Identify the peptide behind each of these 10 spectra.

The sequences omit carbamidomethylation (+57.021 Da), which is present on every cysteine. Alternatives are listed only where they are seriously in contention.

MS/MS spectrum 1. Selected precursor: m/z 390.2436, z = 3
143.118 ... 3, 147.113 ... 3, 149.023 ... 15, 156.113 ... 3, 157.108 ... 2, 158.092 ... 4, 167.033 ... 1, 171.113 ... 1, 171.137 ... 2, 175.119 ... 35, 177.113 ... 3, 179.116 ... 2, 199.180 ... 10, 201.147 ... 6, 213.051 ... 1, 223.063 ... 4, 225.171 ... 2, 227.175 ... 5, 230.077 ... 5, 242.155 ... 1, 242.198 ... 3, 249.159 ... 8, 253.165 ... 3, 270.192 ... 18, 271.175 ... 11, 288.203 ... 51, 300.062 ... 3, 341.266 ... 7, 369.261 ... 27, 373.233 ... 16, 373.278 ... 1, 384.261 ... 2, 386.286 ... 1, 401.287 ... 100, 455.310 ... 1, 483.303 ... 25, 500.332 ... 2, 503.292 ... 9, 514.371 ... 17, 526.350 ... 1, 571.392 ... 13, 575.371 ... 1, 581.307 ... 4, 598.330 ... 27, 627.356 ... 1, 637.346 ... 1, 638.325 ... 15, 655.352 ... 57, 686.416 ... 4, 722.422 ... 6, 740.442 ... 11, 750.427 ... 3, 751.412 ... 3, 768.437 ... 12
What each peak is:
mz,ion
175.119,y1
288.203,y2
401.287,y3
201.147,y3 2+
514.371,y4
571.392,y5
686.416,y6
270.192,b2
369.261,b3
483.303,b4
242.155,b4 2+
598.330,b5
655.352,b6
768.437,b7
157.108,y1-H2O
158.092,y1-NH3
271.175,y2-NH3
384.261,y3-NH3
253.165,b2-NH3
581.307,b5-NH3
637.346,b6-H2O
638.325,b6-NH3
750.427,b7-H2O
751.412,b7-NH3
242.198,a2
341.266,a3
455.310,a4
627.356,a6
740.442,a7
143.118,internal-GL-CO
171.113,internal-GL
199.180,internal-LI-CO
227.175,internal-LI
230.077,internal-ND
ID: RLVNDGLIIR [very strong, 99%]

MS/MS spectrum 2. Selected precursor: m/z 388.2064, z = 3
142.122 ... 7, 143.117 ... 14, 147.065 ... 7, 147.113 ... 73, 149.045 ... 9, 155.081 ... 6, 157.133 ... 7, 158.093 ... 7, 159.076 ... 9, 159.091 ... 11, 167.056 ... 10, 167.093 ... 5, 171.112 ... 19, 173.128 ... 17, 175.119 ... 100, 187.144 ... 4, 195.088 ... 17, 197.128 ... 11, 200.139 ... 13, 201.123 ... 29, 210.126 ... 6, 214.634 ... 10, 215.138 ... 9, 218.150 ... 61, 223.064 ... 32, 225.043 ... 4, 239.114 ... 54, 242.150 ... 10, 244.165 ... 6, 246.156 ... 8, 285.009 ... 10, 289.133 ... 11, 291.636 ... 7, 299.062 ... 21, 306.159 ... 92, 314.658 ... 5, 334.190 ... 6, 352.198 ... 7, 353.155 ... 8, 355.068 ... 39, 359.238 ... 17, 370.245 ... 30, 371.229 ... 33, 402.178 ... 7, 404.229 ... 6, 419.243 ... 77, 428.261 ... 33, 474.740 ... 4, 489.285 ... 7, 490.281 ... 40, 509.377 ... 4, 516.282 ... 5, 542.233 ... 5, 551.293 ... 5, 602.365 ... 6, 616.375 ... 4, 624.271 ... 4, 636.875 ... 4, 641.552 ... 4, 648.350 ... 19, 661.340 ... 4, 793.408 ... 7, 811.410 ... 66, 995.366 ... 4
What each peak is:
mz,ion
175.119,y1
306.159,y2
419.243,y3
210.126,y3 2+
490.281,y4
648.350,y6
811.410,y7
474.740,y8 2+
215.138,b2
352.198,b3
158.093,y1-NH3
289.133,y2-NH3
793.408,y7-H2O
197.128,b2-H2O
334.190,b3-H2O
187.144,a2
402.178,internal-THY
ID: LTHYGTALMR [very strong, 99%]

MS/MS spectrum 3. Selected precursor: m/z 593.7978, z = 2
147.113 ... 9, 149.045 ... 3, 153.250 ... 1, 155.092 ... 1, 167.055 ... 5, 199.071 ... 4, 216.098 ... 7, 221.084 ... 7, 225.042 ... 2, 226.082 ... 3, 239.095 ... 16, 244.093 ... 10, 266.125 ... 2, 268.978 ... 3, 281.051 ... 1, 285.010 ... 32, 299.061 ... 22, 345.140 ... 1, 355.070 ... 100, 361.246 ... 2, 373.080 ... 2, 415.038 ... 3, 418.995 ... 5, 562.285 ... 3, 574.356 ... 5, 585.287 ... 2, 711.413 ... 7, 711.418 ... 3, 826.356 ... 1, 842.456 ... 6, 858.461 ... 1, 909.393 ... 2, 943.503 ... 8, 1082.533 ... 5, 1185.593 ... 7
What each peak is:
mz,ion
147.113,y1
361.246,y3
574.356,y5
711.413,y6
842.456,y7
943.503,y8
244.093,b2
345.140,b3
826.356,b7
226.082,b2-H2O
909.393,b8-H2O
216.098,a2
585.287,prec-NH3 2+
ID: NETMHNVTLK [very strong, 99%]

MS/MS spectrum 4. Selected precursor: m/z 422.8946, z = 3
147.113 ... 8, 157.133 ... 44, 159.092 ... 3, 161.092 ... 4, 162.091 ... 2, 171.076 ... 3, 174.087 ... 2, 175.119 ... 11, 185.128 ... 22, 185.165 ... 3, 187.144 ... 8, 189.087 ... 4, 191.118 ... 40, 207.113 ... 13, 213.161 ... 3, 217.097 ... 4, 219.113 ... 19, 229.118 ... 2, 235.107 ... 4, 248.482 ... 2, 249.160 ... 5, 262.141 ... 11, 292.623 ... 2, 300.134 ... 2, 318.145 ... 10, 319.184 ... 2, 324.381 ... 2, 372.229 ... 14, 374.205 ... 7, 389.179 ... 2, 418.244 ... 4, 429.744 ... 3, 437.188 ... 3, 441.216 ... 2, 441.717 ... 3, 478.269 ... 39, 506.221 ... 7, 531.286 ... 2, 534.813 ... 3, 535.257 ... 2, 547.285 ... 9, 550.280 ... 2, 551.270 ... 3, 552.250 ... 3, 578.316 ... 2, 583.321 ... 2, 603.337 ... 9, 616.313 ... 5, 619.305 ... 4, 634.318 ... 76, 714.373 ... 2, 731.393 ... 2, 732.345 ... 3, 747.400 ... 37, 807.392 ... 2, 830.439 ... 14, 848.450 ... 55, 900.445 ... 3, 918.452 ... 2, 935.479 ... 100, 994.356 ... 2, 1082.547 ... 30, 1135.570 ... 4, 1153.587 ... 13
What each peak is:
mz,ion
147.113,y1
262.141,y2
418.244,y3
547.285,y4
634.318,y5
747.400,y6
374.205,y6 2+
848.450,y7
935.479,y8
1082.547,y9
1153.587,y10
185.128,b2
616.313,y5-H2O
830.439,y7-H2O
918.452,y8-NH3
1135.570,y10-H2O
157.133,a2
161.092,internal-ST-CO
171.076,internal-ST-H2O
189.087,internal-ST
191.118,internal-AF-CO
207.113,internal-FS-CO
217.097,internal-FS-H2O
219.113,internal-AF
235.107,internal-FS
ID: IAFSTLSERDK [very strong, 99%]

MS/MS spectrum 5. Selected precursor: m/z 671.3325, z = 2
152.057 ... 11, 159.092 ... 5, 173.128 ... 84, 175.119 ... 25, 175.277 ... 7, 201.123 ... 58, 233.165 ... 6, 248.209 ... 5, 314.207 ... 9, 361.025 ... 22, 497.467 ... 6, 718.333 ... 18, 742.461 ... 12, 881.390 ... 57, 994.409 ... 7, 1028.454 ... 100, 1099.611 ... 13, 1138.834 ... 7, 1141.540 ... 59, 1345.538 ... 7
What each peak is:
mz,ion
175.119,y1
718.333,y5
881.390,y6
1028.454,y7
1141.540,y8
201.123,b2
314.207,b3
173.128,a2
159.092,imm W
ID: SIIFYNNWER [very strong, 99%]

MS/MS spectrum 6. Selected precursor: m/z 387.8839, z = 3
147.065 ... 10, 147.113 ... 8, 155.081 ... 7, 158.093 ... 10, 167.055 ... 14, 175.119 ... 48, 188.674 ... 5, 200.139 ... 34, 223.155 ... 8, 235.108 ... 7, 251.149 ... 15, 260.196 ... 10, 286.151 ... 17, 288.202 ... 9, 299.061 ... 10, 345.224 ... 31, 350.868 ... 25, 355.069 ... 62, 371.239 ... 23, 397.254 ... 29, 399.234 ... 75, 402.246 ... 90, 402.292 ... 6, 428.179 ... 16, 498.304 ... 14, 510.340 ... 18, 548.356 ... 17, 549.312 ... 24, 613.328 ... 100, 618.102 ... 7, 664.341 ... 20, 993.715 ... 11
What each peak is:
mz,ion
175.119,y1
288.202,y2
345.224,y3
402.246,y4
549.312,y5
664.341,y6
286.151,b2
399.234,b3
498.304,b4
613.328,b5
158.093,y1-NH3
371.239,a3
ID: REIVDFGGLR [very strong, 99%]

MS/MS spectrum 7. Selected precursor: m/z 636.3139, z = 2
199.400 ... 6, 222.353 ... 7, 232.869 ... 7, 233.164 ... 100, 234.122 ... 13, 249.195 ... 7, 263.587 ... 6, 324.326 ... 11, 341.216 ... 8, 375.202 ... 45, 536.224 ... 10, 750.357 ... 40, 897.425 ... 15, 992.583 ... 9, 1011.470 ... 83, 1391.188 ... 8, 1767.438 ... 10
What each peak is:
mz,ion
536.224,y4
750.357,y6
897.425,y7
1011.470,y8
375.202,b3
233.164,a2
ID: FINFLTNSCR [strong, 90%]

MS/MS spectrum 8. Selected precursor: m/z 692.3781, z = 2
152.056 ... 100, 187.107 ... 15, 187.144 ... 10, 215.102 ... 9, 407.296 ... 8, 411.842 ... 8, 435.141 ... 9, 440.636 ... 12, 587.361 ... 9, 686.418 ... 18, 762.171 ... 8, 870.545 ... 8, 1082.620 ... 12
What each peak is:
mz,ion
587.361,y5
686.418,y6
870.545,y8
1082.620,y10
215.102,b2
187.107,a2
ID: DVSPDAIVADILR [strong, 90%]

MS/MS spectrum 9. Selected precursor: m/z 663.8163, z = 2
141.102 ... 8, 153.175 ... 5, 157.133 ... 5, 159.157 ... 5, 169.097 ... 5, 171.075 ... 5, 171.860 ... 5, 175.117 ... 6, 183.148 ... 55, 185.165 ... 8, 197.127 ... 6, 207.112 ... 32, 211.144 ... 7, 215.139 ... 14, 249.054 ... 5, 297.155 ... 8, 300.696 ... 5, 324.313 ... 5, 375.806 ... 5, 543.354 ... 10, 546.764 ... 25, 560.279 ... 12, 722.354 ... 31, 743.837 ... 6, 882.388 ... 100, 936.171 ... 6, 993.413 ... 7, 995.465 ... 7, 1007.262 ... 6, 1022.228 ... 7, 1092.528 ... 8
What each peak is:
mz,ion
175.117,y1
722.354,y7
882.388,y8
995.465,y9
1092.528,y10
546.764,y10 2+
207.112,a2
183.148,internal-PI-CO
211.144,internal-PI
ID: SFPICGTGQFGR [strong, 90%]

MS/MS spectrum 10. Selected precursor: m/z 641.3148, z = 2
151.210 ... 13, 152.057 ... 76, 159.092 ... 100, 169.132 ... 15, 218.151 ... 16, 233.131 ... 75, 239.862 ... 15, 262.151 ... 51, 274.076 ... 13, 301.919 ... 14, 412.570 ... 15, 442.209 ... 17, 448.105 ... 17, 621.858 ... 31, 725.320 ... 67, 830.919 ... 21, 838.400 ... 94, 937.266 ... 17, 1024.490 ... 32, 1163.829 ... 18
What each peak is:
mz,ion
262.151,y2
725.320,y6
838.400,y7
1024.490,y8
159.092,imm W
ID: SGLWINSFDSR [strong, 90%]

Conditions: Sample source (organism): Caenorhabditis elegans. Enzymatic digestion was performed using trypsin. Mass spectrometer: Q Exactive. Charge deconvolution was applied to those fragments whose charge was readable.